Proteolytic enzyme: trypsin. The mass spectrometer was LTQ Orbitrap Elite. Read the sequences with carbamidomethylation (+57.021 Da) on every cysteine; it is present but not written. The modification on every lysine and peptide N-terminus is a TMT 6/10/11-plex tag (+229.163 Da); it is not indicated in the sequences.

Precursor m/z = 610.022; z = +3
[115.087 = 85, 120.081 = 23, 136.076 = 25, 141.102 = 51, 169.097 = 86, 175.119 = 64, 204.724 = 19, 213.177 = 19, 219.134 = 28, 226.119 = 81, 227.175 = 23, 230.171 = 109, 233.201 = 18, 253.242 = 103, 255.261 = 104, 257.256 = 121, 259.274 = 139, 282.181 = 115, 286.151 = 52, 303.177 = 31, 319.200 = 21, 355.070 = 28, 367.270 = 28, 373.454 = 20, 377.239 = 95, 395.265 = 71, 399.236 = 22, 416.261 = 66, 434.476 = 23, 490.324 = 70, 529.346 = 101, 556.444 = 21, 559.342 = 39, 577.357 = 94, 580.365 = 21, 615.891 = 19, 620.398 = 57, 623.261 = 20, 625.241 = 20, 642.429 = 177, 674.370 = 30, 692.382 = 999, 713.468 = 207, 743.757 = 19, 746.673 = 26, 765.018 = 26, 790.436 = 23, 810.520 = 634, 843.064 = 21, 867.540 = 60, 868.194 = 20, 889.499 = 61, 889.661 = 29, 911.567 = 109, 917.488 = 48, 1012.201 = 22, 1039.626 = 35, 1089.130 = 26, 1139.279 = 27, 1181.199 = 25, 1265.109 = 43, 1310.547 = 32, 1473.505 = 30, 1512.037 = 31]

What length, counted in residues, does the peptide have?
A total of 14 residues.

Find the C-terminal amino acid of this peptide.
Residue: arginine (R).

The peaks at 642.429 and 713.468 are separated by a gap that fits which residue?
Observed 71.039, residue mass 71.037, matched to alanine (A).

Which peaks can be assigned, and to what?
175.119  y1 +R
303.177  y2 +Q
416.261  y3 +I
529.346  y4 +L
642.429  y5 +L
713.468  y6 +A
810.520  y7 +P
911.567  y8 +T
1039.626  y9 +Q
377.239  b1 +F
490.324  b2 +I
577.357  b3 +S
692.382  b4 +D
917.488  b6 +PQ
286.151  y2-17
399.236  y3-17
559.342  b3-18
674.370  b4-18
889.499  a6
141.102  int. PA-28
169.097  int. PA
226.119  int. PQ
227.175  int. LL
282.181  int. PAL
395.265  int. PALL
120.081  F immonium
230.171  tag ion

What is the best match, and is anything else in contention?
FISDPQTPALLIQR
Est. probability: 99%

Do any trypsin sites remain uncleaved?
It has none.

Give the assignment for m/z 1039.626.
m/z 1039.626 is labelled y9, which refers to the last 9 residues (QTPALLIQR), charge 1+.